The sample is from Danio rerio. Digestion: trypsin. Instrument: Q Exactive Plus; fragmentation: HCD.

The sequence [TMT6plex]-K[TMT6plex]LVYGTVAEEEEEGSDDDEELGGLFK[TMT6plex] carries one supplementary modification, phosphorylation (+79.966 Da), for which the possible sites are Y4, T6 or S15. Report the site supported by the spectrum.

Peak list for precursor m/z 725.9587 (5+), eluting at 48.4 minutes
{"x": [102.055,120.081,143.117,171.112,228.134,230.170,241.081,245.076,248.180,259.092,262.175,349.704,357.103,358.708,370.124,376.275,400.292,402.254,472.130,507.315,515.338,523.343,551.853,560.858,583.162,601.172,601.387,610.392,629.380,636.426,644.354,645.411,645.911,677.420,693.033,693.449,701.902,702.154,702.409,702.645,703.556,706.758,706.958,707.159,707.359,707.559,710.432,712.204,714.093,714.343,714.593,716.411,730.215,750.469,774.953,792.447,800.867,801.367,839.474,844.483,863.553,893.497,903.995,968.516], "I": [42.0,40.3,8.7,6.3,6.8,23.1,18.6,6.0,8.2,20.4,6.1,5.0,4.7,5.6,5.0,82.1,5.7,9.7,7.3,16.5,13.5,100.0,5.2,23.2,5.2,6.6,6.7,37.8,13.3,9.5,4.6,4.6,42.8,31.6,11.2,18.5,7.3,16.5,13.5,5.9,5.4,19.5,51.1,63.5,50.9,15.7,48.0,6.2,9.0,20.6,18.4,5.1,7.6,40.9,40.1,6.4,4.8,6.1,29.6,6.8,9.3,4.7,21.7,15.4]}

The peptide is [TMT6plex]-K[TMT6plex]LVYGTVAEEEEEGS[Phospho]DDDEELGGLFK[TMT6plex], with the modification on S15. The site that agrees with b_8^2 at 645.911, b_9^2 at 710.432 and b_10^2 at 774.953 is S15 and not T6. Ion evidence (b_8^2 at 645.911, b_9^2 at 710.432 and b_10^2 at 774.953) fits S15, not Y4.

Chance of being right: 99%
Labelled peaks: [(376.275, "y_1"), (523.343, "y_2"), (262.175, "y_2^2"), (636.426, "y_3"), (693.449, "y_4"), (750.469, "y_5"), (863.553, "y_6"), (400.292, "b_3^2"), (560.858, "b_6^2"), (610.392, "b_7^2"), (645.911, "b_8^2"), (710.432, "b_9^2"), (774.953, "b_10^2"), (839.474, "b_11^2"), (903.995, "b_12^2"), (968.516, "b_13^2"), (551.853, "b_6-H2O^2"), (601.387, "b_7-H2O^2"), (143.117, "internal VA-CO"), (171.112, "internal VA"), (228.134, "internal LGG"), (241.081, "internal EE-H2O"), (245.076, "internal DE"), (259.092, "internal EE"), (102.055, "immonium E"), (120.081, "immonium F"), (230.170, "tag ion")]